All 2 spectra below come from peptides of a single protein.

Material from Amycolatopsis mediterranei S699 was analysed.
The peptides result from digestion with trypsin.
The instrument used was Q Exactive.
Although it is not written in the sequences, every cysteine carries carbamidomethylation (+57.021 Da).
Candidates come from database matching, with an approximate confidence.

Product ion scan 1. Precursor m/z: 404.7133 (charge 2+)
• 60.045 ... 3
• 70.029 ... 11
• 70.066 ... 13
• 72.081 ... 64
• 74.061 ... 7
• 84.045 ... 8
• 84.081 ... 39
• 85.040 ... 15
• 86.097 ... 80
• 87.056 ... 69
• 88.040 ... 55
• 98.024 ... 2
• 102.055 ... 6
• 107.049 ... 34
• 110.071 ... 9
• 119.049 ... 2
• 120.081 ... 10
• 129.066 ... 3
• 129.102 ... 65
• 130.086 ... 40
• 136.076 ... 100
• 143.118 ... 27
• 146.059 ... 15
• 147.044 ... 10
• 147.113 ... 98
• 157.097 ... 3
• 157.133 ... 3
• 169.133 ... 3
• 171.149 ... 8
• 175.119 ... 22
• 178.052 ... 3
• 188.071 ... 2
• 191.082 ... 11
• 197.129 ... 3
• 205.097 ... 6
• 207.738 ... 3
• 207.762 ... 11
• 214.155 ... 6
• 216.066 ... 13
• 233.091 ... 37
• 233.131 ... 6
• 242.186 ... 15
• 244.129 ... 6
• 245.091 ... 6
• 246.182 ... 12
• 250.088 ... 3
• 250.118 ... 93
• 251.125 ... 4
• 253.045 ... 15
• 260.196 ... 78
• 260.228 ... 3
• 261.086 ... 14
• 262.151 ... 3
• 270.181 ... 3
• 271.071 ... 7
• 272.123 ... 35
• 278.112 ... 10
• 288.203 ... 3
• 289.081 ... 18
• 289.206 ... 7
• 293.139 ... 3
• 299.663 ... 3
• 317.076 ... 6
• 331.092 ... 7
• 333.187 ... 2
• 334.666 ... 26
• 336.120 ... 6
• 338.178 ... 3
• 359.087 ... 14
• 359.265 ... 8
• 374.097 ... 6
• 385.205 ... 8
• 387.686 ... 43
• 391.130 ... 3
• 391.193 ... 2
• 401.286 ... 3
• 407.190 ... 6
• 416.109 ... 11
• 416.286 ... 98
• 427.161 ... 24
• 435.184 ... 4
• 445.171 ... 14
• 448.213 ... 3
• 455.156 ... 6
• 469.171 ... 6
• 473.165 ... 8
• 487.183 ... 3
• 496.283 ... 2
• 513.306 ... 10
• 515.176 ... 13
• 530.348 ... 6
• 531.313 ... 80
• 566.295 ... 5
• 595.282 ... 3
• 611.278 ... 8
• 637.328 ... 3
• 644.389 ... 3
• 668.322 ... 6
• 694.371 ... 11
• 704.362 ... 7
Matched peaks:
ion	m/z
y1	147.113
y2	260.196
y3	359.265
y4	416.286
y5	531.313
y6	694.371
b2	278.112
y1-H2O	129.102
y1-NH3	130.086
y2-H2O	242.186
y5-H2O	513.306
b2-NH3	261.086
a1	87.056
a2	250.118
internal GV	157.097
internal GVL	270.181
internal DGV	272.123
internal YDG	336.120
internal DGVL	385.205
internal YDGV	435.184
imm V	72.081
imm K-NH3	84.081
imm L/I	86.097
imm D	88.040
imm Y	136.076
Putative IDs:
#1 NYDGVLK: almost certain

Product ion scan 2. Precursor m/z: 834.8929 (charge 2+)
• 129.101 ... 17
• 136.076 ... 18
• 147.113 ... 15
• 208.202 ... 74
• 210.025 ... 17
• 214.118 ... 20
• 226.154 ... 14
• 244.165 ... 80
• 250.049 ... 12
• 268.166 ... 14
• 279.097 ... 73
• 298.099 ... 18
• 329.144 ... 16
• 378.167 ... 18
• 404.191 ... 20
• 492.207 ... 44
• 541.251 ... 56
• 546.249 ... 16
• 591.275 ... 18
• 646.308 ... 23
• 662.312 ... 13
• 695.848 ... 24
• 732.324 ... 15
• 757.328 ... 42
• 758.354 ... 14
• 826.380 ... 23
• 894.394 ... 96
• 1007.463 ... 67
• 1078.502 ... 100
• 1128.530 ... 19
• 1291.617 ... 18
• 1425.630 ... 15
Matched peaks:
ion	m/z
y1	147.113
y2	244.165
y3	404.191
y4	541.251
y6	757.328
y7	894.394
y8	1007.463
y9	1078.502
y11	1291.617
y11²⁺	646.308
y12²⁺	695.848
b2	279.097
b3	378.167
b4	492.207
b5	591.275
b6	662.312
b10	1128.530
b12	1425.630
y1-H2O	129.101
y2-H2O	226.154
parent-NH3²⁺	826.380
internal VN	214.118
internal HC	298.099
internal DVN	329.144
imm Y	136.076
Putative IDs:
#1 YDVNVALHTDHCPK: almost certain

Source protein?
Fructose-bisphosphate aldolase (RAM_46720, A0A9R0P7S0).

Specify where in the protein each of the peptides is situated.
YDVNVALHTDHCPK (86-99), NYDGVLK (294-300).

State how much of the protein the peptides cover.
21 of its 343 residues (6%).